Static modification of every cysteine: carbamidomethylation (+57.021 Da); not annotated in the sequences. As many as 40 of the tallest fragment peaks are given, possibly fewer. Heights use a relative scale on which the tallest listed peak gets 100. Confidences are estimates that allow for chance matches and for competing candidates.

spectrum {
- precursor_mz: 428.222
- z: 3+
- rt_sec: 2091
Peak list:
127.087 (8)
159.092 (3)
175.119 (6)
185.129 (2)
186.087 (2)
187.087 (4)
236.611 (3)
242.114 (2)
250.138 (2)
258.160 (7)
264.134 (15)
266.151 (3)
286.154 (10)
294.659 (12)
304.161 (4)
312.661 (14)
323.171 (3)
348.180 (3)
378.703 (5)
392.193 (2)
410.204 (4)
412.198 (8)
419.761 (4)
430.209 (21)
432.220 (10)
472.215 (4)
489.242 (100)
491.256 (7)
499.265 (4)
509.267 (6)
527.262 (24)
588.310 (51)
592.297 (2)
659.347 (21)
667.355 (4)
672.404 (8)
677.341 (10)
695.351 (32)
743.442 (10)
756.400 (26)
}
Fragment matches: 159.092 is immonium W, 175.119 is y(1), 186.087 is int. GQ, 236.611 is y(4)-NH3²⁺, 242.114 is int. SGP, 258.160 is a(2), 266.151 is int. PPA, 286.154 is b(2), 294.659 is y(5)²⁺, 304.161 is y(2), 323.171 is int. GPPA, 378.703 is y(7)²⁺, 412.198 is b(4)-H2O, 430.209 is b(4), 432.220 is y(3), 472.215 is y(4)-NH3, 489.242 is y(4), 499.265 is a(5), 527.262 is b(5), 588.310 is y(5), 592.297 is y(11)²⁺, 659.347 is y(6), 667.355 is a(7), 677.341 is b(7)-H2O, 695.351 is b(7), 756.400 is y(7)
Proposed peptide: VWSGPPAVGQER [99%]
Elemental formula: C57H87N17O17 | Calculated monoisotopic mass: 1281.6466 Da | Matched intensity: 81% | Protein: Rabenosyn-5 (RBSN, Q9H1K0) | Protein positions: 599-610 | Organism: Homo sapiens | Residues whose order the peaks leave open: S3-G4

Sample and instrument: Organism: Homo sapiens. Digestion: trypsin. The fragments were produced by HCD.